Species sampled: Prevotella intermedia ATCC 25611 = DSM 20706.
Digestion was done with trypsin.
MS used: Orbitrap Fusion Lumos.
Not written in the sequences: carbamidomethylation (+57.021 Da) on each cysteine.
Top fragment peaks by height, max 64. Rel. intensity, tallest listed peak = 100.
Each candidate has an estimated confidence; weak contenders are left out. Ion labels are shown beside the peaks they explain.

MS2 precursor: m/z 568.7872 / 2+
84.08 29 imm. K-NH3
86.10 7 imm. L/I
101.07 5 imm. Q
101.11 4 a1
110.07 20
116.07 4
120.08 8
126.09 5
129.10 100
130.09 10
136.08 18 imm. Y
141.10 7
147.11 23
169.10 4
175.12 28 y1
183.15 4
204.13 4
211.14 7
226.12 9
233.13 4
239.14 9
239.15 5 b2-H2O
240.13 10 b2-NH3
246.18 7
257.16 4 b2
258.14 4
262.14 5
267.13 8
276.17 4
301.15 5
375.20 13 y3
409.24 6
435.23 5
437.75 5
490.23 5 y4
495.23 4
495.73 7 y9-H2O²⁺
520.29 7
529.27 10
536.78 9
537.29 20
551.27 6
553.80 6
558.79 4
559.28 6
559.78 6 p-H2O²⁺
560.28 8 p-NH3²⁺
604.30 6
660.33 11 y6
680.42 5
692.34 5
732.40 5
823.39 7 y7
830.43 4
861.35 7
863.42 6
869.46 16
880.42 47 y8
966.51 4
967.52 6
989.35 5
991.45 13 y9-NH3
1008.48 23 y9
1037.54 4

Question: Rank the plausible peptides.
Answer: KQGYGIDAER - very strong, 99%

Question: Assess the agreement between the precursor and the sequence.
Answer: theoretical_mz=568.7884; error=-2.1 ppm.

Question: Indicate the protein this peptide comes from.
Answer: Uridylate kinase (pyrH, A0A2D3LJI7), residues 19 to 28.

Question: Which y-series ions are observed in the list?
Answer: y1, y3, y4, y6, y7, y8 and y9.